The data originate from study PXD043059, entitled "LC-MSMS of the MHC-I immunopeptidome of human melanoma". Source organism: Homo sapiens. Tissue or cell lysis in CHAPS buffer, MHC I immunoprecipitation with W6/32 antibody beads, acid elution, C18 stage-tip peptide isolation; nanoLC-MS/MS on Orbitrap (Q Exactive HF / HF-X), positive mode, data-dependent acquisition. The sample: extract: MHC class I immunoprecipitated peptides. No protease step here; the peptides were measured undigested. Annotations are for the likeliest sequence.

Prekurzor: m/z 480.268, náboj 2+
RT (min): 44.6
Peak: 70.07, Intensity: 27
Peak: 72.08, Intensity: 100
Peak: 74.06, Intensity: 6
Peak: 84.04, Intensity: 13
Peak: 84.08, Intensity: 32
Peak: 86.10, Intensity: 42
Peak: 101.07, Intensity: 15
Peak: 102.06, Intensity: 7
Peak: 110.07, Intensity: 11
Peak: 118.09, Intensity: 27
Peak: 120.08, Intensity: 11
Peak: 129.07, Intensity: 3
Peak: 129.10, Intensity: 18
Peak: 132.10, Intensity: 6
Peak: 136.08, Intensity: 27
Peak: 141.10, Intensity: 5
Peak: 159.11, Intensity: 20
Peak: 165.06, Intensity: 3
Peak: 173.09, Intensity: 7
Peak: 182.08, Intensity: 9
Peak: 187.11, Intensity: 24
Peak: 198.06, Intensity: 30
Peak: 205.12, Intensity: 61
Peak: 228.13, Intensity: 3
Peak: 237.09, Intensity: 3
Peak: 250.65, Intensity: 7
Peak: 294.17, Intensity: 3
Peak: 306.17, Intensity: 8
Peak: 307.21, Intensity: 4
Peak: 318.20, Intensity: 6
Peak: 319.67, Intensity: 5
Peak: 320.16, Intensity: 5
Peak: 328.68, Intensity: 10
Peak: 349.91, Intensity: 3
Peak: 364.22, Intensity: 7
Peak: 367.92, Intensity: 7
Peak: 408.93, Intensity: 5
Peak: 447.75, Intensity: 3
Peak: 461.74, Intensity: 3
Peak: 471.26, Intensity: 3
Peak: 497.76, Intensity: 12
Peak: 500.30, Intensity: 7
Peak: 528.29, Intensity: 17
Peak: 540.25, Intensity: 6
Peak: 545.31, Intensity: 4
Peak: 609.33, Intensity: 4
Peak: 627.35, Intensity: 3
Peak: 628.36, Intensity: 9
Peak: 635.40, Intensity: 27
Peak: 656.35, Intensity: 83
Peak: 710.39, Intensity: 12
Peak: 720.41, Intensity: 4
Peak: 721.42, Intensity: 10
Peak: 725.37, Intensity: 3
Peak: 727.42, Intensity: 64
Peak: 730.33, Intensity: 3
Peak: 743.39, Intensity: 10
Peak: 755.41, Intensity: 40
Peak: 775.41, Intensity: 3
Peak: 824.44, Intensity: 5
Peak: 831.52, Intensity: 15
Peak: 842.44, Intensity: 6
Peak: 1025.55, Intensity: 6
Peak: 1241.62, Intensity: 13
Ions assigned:
y1 +V 118.09
y2 +S 205.12
b5 528.29
b6 +Q 656.35
b6++ 328.68
b7 +V 755.41
b8 +S 842.44
y2-H2O 187.11
b6-H2O++ 319.67
b6-NH3++ 320.16
b8-H2O 824.44
a5 500.30
a7 727.42
prec-H2O++ 471.26
int(VQ) 228.13
immonium V 72.08
immonium Q-NH3 84.04
immonium Q 101.07
Proposed peptide: GQRSVQVSV
Chance of being right: 0.95
Calculated monoisotopic mass: 958.5196 Da | Intensity explained: 51% | Bond coverage: 4 of 8 | From protein: Protein GREB1 (GREB1, Q4ZG55) | Location: 1207-1215 | Species: Homo sapiens | Stretches of unproven order: G1-V5